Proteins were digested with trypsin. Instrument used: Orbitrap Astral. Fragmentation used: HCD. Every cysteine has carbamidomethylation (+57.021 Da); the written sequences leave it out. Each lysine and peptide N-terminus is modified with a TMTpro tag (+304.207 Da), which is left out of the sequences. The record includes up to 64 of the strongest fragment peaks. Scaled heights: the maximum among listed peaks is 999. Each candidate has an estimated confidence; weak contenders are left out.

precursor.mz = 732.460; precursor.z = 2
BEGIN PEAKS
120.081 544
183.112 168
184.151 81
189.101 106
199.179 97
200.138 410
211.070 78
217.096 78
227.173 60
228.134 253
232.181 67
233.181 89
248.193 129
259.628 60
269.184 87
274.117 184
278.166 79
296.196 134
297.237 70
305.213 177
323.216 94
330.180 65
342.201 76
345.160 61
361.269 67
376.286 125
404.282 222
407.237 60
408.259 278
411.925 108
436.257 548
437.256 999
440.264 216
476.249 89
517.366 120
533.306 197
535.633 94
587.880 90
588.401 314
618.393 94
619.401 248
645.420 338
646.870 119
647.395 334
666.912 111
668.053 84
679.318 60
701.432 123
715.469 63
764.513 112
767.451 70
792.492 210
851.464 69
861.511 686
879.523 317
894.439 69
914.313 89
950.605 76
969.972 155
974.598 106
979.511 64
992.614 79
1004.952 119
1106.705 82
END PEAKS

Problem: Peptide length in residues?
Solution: A total of 11 residues.

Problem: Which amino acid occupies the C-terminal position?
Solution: The residue is leucine or isoleucine (L/I).

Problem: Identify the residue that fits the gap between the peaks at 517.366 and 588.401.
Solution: Subtraction gives 71.035, which matches the residue mass of alanine (A) (71.037).

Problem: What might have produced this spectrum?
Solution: VIAGFSLLNLL 99%

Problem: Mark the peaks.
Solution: {"404.282": "b1 +V", "517.366": "b2 +I", "588.401": "b3 +A", "645.420": "b4 +G", "792.492": "b5 +F", "879.523": "b6 +S", "992.614": "b7 +L", "227.173": "y2-H2O", "342.201": "y3-NH3", "861.511": "b6-H2O", "974.598": "b7-H2O", "376.286": "a1", "120.081": "immonium F", "305.213": "intact tag"}